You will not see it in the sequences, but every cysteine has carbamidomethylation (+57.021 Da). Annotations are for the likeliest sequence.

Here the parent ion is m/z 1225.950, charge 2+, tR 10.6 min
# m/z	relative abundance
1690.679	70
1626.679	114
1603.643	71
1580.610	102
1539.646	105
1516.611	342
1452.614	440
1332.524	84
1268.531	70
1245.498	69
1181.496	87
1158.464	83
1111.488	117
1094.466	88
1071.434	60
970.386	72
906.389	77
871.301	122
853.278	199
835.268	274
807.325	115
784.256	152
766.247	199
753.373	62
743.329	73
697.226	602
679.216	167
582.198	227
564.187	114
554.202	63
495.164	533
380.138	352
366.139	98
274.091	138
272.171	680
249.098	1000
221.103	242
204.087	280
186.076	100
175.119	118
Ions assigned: y1 +R = 175.119; b2 +[Gln->pyro-Glu]-QH = 249.098; b3 +M = 380.138; b4 +D = 495.164; b5 +S = 582.198; b6 +D = 697.226; b7 +S = 784.256; y6-CH4SO = 807.325; y7-CH4SO = 970.386; y8-CH4SO = 1071.434; y9-CH4SO = 1158.464; y10-CH4SO = 1245.498; y11-CH4SO = 1332.524; y13-CH4SO = 1516.611; y14-CH4SO = 1603.643; y15-CH4SO = 1690.679; b5-H2O = 564.187; b6-H2O = 679.216; b7-H2O = 766.247; b8-H2O = 853.278; a2 = 221.103; a5 = 554.202
Top hit: [Gln->pyro-Glu]-QHMDSDSSPSSSSTYCNQM[Oxidation]M[Oxidation]R
Conf.: very likely
Modifications: cyclisation to pyroglutamate on the N-terminus, oxidation on M19 and oxidation on M20; Molecular formula: C93H143N29O41S4; Monoisotopic mass: 2449.8879 Da; Matched intensity: 62%; Residues the ladder does not order: Q1-H2, S8-M20

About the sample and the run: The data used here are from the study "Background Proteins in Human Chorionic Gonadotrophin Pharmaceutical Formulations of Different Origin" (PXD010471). The sample originates from Homo sapiens. Formulations dissolved in 50 mM TEAB, reduced with DTT, alkylated with iodoacetamide, trypsin-digested overnight; LC-MS/MS on a Q Exactive. Proteins were cut into peptides with trypsin. Peptides were fragmented with HCD and the spectra were recorded on Q Exactive.